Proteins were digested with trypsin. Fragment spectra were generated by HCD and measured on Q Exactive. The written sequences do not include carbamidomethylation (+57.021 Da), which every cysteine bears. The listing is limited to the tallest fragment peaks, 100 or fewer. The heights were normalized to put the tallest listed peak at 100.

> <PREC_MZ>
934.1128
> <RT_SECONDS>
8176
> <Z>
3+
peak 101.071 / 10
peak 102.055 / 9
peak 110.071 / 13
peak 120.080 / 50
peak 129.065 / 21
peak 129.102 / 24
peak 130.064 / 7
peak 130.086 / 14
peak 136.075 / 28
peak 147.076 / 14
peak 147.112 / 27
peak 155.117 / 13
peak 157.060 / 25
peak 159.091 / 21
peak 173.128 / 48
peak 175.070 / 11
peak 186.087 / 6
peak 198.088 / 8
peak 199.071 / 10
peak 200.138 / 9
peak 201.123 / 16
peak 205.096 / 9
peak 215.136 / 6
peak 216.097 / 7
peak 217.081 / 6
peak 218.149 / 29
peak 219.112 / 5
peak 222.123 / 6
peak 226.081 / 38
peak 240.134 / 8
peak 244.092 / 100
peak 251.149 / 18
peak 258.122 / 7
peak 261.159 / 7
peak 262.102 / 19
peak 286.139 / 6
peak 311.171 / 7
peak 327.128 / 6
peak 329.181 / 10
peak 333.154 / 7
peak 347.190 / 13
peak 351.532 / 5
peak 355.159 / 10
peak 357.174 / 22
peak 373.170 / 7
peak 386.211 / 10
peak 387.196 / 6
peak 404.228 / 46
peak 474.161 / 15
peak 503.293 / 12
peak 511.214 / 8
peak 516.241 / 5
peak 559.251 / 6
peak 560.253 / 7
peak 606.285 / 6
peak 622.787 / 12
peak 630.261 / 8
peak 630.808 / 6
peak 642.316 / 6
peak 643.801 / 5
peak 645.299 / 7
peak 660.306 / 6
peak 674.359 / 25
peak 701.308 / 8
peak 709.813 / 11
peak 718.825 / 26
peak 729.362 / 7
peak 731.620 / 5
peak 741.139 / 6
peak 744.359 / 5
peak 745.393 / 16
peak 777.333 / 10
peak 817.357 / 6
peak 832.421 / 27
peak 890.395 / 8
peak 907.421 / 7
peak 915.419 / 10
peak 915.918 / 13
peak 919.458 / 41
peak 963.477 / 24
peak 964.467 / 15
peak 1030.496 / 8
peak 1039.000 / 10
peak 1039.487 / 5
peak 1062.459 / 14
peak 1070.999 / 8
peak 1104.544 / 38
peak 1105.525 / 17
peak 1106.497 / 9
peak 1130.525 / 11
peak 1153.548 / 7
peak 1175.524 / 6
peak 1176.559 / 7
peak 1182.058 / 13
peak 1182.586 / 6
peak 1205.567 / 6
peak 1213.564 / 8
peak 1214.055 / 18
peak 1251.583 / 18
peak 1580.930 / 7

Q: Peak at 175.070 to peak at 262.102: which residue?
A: Here the gap is 87.032, a match for serine (S) with its residue mass of 87.032.

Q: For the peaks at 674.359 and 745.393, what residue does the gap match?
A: A residue mass of 71.037, that of alanine (A), matches the observed gap of 71.034.

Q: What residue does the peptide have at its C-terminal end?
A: Residue: lysine (K).

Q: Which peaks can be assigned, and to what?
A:
mz,ion
147.112,y1
218.149,y2
404.228,y3
503.293,y4
674.359,y6
745.393,y7
832.421,y8
919.458,y9
1104.544,y11
1251.583,y12
1070.999,y19^2
1213.564,y22^2
175.070,b2
262.102,b3
660.306,b7
963.477,b9
645.299,b12^2
718.825,b13^2
129.102,y1-H2O
130.086,y1-NH3
200.138,y2-H2O
201.123,y2-NH3
387.196,y3-NH3
1030.496,y10-NH3
1176.559,y21-NH3^2
157.060,b2-H2O
244.092,b3-H2O
357.174,b4-H2O
642.316,b7-H2O
709.813,b13-H2O^2
147.076,a2
129.065,int AG
186.087,int GQ
198.088,int QS-H2O
205.096,int FG
216.097,int QS
258.122,int WA
261.159,int LF
286.139,int IGD
327.128,int PDN
333.154,int FGQ
373.170,int SIGD
474.161,int PDNM(ox)
101.071,Q immonium
120.080,F immonium
159.091,W immonium
1214.055,y22^2 isotope

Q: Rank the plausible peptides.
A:
#1 SSSIGDLFRPDNM(ox)IFGQSSAGNVWAK (99%)